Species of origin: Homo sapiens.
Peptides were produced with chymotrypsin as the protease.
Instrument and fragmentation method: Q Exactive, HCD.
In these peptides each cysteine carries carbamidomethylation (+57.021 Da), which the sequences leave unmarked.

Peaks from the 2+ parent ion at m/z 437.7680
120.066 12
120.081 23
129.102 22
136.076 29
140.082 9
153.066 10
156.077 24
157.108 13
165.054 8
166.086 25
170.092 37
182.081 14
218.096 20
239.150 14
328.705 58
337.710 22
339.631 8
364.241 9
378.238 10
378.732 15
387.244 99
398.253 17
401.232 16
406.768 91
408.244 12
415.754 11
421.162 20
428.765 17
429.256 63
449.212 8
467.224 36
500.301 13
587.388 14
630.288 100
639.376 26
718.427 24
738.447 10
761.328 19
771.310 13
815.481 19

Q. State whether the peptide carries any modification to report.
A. No, none.

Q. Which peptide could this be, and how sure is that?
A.
1) RMIVRVT 99%

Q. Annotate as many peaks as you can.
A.
- 120.066: y(1)
- 328.705: b(5)++
- 378.238: b(6)++
- 401.232: b(3)
- 428.765: p-H2O++
- 429.256: p-NH3++
- 500.301: b(4)
- 587.388: y(5)
- 639.376: b(5)-NH3
- 718.427: y(6)
- 738.447: b(6)-NH3